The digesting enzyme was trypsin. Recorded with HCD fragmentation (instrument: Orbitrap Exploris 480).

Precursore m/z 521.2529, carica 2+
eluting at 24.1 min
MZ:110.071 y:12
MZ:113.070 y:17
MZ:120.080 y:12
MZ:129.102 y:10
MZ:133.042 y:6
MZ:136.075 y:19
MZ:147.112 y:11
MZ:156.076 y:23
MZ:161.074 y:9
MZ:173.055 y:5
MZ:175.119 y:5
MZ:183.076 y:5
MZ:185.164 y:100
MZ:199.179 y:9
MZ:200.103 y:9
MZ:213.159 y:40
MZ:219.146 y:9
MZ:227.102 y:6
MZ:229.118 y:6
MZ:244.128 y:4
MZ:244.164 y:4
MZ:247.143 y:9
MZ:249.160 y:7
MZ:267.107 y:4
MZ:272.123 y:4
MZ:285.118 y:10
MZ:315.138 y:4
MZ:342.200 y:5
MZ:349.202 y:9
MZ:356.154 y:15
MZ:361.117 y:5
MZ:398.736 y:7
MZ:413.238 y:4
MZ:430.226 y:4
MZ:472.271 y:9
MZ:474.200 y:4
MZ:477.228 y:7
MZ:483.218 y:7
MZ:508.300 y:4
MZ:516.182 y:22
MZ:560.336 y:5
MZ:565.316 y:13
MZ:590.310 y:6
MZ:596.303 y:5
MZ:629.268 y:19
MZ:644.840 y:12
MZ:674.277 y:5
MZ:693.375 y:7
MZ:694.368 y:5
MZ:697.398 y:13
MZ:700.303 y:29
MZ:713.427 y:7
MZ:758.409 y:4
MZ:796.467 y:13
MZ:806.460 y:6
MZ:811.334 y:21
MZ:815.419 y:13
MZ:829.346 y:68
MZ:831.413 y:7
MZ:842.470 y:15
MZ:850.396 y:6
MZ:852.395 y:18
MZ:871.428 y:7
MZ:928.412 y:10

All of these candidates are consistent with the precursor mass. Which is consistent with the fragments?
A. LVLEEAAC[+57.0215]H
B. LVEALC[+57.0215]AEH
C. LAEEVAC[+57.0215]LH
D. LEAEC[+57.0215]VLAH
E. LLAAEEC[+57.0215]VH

LVEALC[+57.0215]AEH, choice B.

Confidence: 0.99
Annotated peaks: a2 = 185.16, y7 = 829.35, b2 = 213.16, y6 = 700.30, y1 = 156.08, y4 = 516.18, y7-H2O = 811.33, y5 = 629.27, y3 = 356.15, imm. H = 110.07, y8 = 928.41, y2 = 285.12, imm. C(cam) = 133.04, internal-VE = 229.12, b3 = 342.20, internal-C[+57.0215]AE = 361.12, y2-H2O = 267.11, internal-EALC[+57.0215] = 474.20, y5^2 = 315.14, b4 = 413.24